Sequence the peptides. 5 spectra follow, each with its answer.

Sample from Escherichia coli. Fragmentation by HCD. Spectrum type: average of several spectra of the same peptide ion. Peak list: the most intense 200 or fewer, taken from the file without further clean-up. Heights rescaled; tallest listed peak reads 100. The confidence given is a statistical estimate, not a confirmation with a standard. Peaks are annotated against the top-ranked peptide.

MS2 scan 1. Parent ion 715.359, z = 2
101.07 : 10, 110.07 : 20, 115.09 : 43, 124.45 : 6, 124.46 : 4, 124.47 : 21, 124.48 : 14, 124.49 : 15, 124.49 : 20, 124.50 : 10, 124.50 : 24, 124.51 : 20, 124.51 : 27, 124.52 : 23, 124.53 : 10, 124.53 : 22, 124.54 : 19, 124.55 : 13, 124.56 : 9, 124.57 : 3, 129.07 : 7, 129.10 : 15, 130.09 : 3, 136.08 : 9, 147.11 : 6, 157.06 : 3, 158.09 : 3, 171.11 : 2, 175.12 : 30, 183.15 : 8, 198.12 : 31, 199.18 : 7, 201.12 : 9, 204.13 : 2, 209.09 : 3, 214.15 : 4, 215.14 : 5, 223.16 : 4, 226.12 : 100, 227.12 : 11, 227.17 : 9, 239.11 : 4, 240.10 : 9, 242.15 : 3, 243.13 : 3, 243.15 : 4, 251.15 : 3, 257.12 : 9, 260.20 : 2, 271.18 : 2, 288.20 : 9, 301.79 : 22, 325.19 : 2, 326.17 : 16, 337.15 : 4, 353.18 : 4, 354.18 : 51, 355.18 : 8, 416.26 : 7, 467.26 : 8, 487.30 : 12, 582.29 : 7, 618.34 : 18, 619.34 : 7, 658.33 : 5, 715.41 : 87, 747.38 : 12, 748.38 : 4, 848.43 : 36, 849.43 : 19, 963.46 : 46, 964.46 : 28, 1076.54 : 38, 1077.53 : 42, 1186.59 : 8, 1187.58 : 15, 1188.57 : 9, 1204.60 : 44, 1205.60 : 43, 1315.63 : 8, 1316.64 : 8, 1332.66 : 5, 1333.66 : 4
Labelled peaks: y1 at 175.12; y2 at 288.20; y3 at 416.26; y4 at 487.30; y5 at 618.34; y6 at 747.38; y7 at 848.43; y8 at 963.46; y9 at 1076.54; y10 at 1204.60; y11 at 1332.66; b2 at 226.12; b3 at 354.18; b4 at 467.26; b5 at 582.29; y1-NH3 at 158.09; y2-NH3 at 271.18; y10-H2O at 1186.59; y10-NH3 at 1187.58; y11-NH3 at 1315.63; b2-NH3 at 209.09; b3-NH3 at 337.15; a2 at 198.12; int QL-CO at 214.15; int QL at 242.15; int QQ at 257.12; imm(Q) at 101.07; b2+i at 227.12; b3+i at 355.18; y5+i at 619.34; y6+i at 748.38; y7+i at 849.43; y8+i at 964.46; y9+i at 1077.53; y10-NH3+i at 1188.57; y10+i at 1205.60; y11-NH3+i at 1316.64; y11+i at 1333.66
Likeliest peptide: PQQLDTEMAQLR
Confidence: firm
Mods: none
Formula: C59H100N18O21S
Protein: Miniconductance mechanosensitive channel MscM (mscM, P39285)

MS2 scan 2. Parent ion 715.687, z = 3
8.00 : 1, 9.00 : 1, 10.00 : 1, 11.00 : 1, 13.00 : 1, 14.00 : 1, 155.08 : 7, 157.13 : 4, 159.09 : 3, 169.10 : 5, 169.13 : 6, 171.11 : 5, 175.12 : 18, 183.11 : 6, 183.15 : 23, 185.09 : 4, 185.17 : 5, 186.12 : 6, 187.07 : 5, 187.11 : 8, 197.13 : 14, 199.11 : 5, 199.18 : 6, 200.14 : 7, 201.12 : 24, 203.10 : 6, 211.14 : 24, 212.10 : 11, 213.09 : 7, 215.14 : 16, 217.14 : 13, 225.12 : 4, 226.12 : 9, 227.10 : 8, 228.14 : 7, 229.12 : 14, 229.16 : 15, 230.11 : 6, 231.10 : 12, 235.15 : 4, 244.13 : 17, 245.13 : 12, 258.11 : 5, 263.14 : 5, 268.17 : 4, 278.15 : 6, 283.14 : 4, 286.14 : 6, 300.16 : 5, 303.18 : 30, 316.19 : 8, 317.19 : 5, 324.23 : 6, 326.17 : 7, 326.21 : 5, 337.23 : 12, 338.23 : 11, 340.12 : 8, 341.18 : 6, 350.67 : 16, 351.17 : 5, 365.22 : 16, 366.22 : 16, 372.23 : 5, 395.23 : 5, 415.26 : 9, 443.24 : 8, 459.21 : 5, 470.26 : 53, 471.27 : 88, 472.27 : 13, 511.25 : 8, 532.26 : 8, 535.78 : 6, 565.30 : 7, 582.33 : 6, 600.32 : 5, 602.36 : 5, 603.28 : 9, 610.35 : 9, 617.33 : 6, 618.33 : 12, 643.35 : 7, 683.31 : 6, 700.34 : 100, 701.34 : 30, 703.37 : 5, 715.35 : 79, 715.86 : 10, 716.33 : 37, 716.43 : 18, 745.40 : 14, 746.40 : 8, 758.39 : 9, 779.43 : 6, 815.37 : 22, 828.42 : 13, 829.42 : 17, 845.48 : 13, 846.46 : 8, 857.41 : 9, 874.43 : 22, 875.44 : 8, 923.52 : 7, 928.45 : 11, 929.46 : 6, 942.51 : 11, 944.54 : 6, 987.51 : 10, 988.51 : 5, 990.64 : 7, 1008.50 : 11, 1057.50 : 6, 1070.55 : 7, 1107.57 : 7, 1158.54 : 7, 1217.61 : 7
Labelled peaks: y1 at 175.12; y2 at 303.18; y4 at 532.26; y5 at 603.28; y6 at 700.34; y6^2 at 350.67; y7 at 815.37; y8 at 928.45; y9 at 1057.50; y10 at 1158.54; b2 at 211.14; b3 at 324.23; b6 at 582.33; b7 at 745.40; b8 at 874.43; b9 at 987.51; b11 at 1217.61; y6-NH3 at 683.31; b6-NH3 at 565.30; b8-NH3 at 857.41; b10-H2O at 1070.55; a2 at 183.15; int PAN at 283.14; int LDP at 326.17; int TELD at 459.21; y6^2+i at 351.17; y6+i at 701.34; b7+i at 746.40; b8+i at 875.44; y8+i at 929.46; b9+i at 988.51
Likeliest peptide: PLLSGNYEITELDPANDQR
Confidence: firm
Mods: none
Formula: C92H145N25O34
Protein: Excinuclease cho (cho, P76213)

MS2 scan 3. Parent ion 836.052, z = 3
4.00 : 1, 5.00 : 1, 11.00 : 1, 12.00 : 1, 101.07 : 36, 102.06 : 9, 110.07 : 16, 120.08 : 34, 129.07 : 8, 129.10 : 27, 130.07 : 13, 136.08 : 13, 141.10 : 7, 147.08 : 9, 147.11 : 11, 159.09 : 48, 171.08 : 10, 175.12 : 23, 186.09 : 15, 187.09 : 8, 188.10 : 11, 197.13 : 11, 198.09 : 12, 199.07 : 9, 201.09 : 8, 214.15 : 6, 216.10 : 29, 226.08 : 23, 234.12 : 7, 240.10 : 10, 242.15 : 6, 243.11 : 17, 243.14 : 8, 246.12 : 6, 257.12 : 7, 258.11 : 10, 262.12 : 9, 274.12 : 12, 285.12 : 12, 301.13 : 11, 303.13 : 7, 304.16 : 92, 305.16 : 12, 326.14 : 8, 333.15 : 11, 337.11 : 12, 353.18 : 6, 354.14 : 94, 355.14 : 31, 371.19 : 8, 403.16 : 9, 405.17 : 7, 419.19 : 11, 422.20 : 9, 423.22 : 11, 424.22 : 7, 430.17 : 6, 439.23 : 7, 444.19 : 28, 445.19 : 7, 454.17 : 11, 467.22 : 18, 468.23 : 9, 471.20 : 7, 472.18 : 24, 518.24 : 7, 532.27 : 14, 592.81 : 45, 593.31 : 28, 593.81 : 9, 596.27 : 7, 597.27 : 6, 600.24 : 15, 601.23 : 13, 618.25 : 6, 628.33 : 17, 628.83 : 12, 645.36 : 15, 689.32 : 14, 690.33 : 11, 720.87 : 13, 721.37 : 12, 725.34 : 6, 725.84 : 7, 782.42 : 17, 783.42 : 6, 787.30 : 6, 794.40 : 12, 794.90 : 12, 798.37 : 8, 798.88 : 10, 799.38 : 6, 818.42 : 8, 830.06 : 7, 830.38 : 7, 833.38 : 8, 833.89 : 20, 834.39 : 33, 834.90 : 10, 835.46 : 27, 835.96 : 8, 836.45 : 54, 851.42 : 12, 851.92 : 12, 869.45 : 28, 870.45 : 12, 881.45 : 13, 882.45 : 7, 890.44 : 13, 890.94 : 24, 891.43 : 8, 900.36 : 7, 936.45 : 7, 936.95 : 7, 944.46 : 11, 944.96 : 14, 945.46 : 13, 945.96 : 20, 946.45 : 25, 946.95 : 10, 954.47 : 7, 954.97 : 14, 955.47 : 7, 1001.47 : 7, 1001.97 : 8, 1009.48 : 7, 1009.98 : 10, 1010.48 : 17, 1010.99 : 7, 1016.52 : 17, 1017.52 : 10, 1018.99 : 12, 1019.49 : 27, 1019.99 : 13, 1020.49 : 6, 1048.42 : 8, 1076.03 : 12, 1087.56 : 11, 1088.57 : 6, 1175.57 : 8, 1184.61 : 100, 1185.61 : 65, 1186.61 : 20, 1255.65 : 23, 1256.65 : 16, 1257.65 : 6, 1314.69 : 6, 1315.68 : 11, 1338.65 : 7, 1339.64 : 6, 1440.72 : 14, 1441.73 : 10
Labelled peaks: y1 at 175.12; y2 at 304.16; y3 at 419.19; y4 at 532.27; y5 at 645.36; y6 at 782.42; y7 at 869.45; y8 at 1016.52; y9 at 1087.56; y10 at 1184.61; y10^2 at 592.81; y11 at 1255.65; y11^2 at 628.33; y13 at 1440.72; y13^2 at 720.87; y14^2 at 794.40; y17^2 at 1009.48; b2 at 216.10; b3 at 303.13; b2-H2O at 198.09; b2-NH3 at 199.07; b3-H2O at 285.12; b4-H2O at 471.20; b4-NH3 at 472.18; b5-H2O at 600.24; b5-NH3 at 601.23; b6-NH3 at 787.30; b8-H2O at 1048.42; a1 at 101.07; a2 at 188.10; p-H2O^3 at 830.06; int GQ at 186.09; int SW-CO at 246.12; int GQA at 257.12; int SW at 274.12; int FGQ at 333.15; int SWE at 403.16; imm(E) at 102.06; imm(H) at 110.07; imm(F) at 120.08; imm(W) at 159.09; y2+i at 305.16; y10^2+i at 593.31; y10^2+2i at 593.81; y11^2+i at 628.83; y13^2+i at 721.37; y6+i at 783.42; y14^2+i at 794.90; p-H2O^3+i at 830.38; y7+i at 870.45; y17^2+i at 1009.98; y17^2+2i at 1010.48; y17^2+3i at 1010.99; y8+i at 1017.52; y9+i at 1088.57; y10+i at 1185.61; y10+2i at 1186.61; y11+i at 1256.65; y11+2i at 1257.65; y13+i at 1441.73
Likeliest peptide: QSSWEWN(deam)FGQAPAFSHLLDER
Confidence: firm
Mods: deamidation on N7
Formula: C114H156N30O35
Protein: Lipoate-protein ligase A (lplA, P32099)

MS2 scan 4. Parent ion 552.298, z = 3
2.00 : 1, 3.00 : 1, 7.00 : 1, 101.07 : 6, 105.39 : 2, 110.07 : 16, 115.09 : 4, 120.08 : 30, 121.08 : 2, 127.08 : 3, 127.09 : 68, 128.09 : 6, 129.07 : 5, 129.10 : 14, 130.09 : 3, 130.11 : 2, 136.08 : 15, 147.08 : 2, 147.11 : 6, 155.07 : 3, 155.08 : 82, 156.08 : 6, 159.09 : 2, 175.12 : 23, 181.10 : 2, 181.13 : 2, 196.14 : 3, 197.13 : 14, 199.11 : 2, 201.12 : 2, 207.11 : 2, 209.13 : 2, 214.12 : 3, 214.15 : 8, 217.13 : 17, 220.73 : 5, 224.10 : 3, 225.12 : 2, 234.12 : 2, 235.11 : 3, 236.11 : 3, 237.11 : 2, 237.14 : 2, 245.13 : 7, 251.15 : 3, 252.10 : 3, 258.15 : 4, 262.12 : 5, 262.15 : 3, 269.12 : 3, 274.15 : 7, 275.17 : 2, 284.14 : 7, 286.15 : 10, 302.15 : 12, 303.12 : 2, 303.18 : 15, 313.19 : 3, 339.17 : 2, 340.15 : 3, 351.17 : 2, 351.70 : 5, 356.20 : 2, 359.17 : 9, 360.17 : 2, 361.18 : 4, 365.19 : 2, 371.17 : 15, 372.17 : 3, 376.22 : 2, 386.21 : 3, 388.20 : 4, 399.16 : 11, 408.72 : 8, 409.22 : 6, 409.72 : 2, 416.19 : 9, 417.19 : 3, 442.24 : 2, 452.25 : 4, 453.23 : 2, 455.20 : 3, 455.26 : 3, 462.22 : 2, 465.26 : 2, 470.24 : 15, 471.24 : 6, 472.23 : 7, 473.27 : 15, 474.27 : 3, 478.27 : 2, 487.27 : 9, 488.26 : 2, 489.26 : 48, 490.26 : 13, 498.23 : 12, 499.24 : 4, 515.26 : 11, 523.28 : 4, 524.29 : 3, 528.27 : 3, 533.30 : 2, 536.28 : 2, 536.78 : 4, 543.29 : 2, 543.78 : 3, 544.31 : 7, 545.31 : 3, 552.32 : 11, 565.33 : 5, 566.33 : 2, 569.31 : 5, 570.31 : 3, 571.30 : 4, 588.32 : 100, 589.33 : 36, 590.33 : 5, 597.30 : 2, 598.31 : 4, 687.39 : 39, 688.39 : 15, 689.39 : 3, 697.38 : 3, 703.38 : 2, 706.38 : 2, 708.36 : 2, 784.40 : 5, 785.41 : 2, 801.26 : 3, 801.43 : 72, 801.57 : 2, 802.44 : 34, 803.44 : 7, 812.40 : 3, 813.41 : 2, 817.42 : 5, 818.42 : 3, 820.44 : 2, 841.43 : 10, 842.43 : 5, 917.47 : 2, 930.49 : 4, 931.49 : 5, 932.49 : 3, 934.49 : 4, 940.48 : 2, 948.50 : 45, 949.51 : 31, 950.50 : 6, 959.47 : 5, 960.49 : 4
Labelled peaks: y1 at 147.11; y2 at 275.17; y3 at 376.22; y4 at 473.27; y4^2 at 237.14; y5 at 544.31; y7 at 820.44; y9^2 at 536.78; b8 at 948.50; y1-H2O at 129.10; y1-NH3 at 130.09; y2-NH3 at 258.15; y4-H2O at 455.26; y8-H2O at 917.47; y9-NH3^2 at 528.27; b2-NH3 at 225.12; b3-H2O at 339.17; b3-NH3 at 340.15; b4-H2O at 452.25; b4-NH3 at 453.23; b5-H2O at 565.33; b6-NH3 at 703.38; b6-H2O^2 at 351.70; b7-H2O at 817.42; b8-H2O at 930.49; b8-NH3 at 931.49; a1 at 101.07; a2 at 214.15; imm(H) at 110.07; imm(Y) at 136.08; y1-H2O+i at 130.11; y4+i at 474.27; y5+i at 545.31; b5-H2O+i at 566.33; b7-H2O+i at 818.42; b8-NH3+i at 932.49; b8+i at 949.51; b8+2i at 950.50
Likeliest peptide: QIDLLHN(deam)LYAPTQK
Confidence: good
Mods: deamidation on N7
Formula: C75H119N19O23
Protein: Citrate lyase subunit beta (citE, P0A9I1)

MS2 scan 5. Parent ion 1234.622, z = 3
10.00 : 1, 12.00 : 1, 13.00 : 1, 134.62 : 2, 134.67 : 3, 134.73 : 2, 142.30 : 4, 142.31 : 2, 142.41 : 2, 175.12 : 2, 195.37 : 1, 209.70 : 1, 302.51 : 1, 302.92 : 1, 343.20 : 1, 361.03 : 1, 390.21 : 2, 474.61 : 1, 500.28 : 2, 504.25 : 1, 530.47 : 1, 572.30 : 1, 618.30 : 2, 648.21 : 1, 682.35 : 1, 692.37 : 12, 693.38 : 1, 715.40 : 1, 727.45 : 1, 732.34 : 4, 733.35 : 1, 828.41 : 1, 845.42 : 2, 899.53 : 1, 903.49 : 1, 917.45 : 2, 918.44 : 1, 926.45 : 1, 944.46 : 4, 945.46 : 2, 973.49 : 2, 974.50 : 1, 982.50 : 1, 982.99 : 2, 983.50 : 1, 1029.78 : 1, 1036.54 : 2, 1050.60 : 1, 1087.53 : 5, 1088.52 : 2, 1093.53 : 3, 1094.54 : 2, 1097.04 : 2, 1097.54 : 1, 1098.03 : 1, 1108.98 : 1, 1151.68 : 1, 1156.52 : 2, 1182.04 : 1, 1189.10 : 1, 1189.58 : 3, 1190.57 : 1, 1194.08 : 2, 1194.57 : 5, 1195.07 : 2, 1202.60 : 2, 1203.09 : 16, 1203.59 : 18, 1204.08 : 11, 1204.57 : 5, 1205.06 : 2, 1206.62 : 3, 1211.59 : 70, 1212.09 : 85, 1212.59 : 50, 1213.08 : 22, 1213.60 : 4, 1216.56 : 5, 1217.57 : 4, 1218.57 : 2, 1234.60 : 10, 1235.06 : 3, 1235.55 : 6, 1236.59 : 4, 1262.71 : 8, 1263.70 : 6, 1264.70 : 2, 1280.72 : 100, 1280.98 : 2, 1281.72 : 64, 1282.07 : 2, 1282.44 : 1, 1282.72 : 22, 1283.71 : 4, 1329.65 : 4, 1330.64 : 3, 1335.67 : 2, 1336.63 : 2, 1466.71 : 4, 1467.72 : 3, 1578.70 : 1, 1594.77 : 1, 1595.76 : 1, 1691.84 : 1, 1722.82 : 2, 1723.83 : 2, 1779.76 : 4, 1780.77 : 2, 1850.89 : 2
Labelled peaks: y1 at 175.12; y3 at 390.21; y4 at 504.25; y5 at 618.30; y6 at 732.34; y7 at 845.42; y8 at 973.49; y9 at 1087.53; y10 at 1216.56; y11 at 1329.65; y12 at 1466.71; y13 at 1594.77; y14 at 1722.82; y15 at 1850.89; y16^2 at 982.50; y18^2 at 1097.04; y20^2 at 1211.59; y7-NH3 at 828.41; y15-NH3^2 at 917.45; y20-H2O^2 at 1202.60; y20-NH3^2 at 1203.09; b12-H2O^2 at 682.35; b29-NH3^2 at 1691.84; int TQL at 343.20; y6+i at 733.35; y8+i at 974.50; y9+i at 1088.52; y18^2+i at 1097.54; y18^2+2i at 1098.03; y20-NH3^2+i at 1203.59; y20-NH3^2+2i at 1204.08; y20-NH3^2+3i at 1204.57; y20^2+i at 1212.09; y20^2+2i at 1212.59; y20^2+3i at 1213.08; y10+i at 1217.57; y10+2i at 1218.57; y11+i at 1330.64; y12+i at 1467.72; y13+i at 1595.76; y14+i at 1723.83
Likeliest peptide: Q(pyro)QKGMLNQQLKTQTQLQQQHLENQINNNSQR
Confidence: firm
Mods: cyclisation to pyroglutamate on Q1
Formula: C152H253N53O53S
Protein: Uncharacterized protein YhhA (yhhA, P0ADX7)